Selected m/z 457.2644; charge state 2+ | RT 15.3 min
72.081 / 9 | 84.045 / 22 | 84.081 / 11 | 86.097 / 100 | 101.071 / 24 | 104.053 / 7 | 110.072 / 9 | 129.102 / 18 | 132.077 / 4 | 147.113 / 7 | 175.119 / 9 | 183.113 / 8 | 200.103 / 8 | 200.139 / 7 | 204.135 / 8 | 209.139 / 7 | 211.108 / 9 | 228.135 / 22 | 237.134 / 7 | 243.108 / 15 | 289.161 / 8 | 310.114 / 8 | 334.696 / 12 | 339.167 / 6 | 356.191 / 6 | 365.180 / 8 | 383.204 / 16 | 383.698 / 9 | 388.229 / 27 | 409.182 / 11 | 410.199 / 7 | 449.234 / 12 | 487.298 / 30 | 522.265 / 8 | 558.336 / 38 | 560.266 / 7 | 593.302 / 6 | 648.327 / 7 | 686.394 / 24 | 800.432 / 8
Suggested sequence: INQAVVNR (0.99)
Calculated monoisotopic mass: 912.5141 Da; Bond coverage: 7 of 7; Measured neutral mass: 912.514 Da; Order not fixed by the main ion series: none
Marked peaks:
- 72.081: imm. V
- 84.045: imm. Q-NH3
- 86.097: imm. L/I
- 101.071: imm. Q
- 175.119: y1
- 200.103: int. QA
- 200.139: a2
- 211.108: b2-NH3
- 228.135: b2
- 243.108: int. NQ
- 289.161: y2
- 339.167: b3-NH3
- 356.191: b3
- 388.229: y3
- 410.199: b4-NH3
- 487.298: y4
- 558.336: y5
- 686.394: y6
- 800.432: y7

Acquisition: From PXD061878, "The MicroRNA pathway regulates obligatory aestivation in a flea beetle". Sample organism: Psylliodes chrysocephalus. Sample details: material: whole body, adult females (pool of 4). Protein cleavage by trypsin. These are HCD spectra acquired on Q Exactive.